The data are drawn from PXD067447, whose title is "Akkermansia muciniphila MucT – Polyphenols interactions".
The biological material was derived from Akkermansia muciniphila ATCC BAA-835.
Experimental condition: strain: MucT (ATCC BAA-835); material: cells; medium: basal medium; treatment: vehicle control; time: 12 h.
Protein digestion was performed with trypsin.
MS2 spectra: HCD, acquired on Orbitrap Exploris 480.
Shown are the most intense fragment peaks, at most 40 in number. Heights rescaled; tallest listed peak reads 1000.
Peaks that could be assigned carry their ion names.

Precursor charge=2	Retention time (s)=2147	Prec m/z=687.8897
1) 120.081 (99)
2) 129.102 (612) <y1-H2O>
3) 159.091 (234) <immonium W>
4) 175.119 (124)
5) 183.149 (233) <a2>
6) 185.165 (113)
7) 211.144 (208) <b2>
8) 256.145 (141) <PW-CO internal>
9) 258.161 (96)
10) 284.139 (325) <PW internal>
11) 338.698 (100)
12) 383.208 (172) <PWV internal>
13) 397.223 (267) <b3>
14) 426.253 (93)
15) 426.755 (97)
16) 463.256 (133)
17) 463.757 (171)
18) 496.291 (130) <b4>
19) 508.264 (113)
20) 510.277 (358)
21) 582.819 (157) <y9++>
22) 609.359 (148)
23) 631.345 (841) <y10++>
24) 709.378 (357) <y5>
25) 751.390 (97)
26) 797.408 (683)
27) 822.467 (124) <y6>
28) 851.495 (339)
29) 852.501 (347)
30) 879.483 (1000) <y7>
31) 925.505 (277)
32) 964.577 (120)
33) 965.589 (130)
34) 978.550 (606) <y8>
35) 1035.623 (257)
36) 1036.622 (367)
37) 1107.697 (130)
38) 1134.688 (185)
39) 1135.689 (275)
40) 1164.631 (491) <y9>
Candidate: LPWVGIGWYRK [99%]
Formula: C69H99N17O13
Theoretical neutral mass: 1373.7608 Da
Precursor error: +2.9 ppm
Intensity explained: 55%
Backbone bonds with an ion: 6 of 10
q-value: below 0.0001
Protein's organism: Akkermansia muciniphila
Order taken from the database: G7-K11
Another precursor seems to contribute: RPELLLELAVKGMVPHTR [z=3] - 175.119 (y1) | 510.277 (y4) | 797.408 (y7) | 851.495 (b7) | 925.505 (y8) | 964.577 (b8) | 1035.623 (b9) | 1134.688 (b10)